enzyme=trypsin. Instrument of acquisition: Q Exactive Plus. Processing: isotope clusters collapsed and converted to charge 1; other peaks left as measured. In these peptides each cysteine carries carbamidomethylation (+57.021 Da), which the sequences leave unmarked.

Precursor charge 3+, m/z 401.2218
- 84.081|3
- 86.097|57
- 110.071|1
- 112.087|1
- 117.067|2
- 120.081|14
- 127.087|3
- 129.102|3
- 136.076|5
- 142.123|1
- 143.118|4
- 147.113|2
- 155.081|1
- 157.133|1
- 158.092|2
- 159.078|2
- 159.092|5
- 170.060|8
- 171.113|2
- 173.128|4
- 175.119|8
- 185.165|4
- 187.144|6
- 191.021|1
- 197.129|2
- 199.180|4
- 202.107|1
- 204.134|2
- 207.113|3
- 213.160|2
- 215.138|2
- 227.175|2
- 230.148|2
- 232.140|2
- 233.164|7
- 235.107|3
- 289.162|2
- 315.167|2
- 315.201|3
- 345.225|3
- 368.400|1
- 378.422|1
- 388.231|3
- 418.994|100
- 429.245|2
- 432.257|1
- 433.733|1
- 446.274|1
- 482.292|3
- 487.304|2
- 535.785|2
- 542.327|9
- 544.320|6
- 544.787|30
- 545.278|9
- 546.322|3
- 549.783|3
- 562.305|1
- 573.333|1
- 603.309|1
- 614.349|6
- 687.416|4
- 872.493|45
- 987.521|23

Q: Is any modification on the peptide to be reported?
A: No, none.

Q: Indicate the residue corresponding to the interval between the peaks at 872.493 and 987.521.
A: Subtraction gives 115.028, which matches the residue mass of aspartate (D) (115.027).

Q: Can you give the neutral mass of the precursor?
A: Using (m/z − 1.00728) × 3, the mass is 1200.644 Da.

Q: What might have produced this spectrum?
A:
- LTDLREELGR - 0.99

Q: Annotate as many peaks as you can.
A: imm L/I 86.097, imm R-NH3 112.087, internal LG-CO 143.118, y1-NH3 158.092, internal LG 171.113, y1 175.119, a2 187.144, b2-H2O 197.129, b2 215.138, y2 232.140, y3 345.225, y9-H2O++ 535.785, y9++ 544.787, y5 603.309, y7 872.493, y8 987.521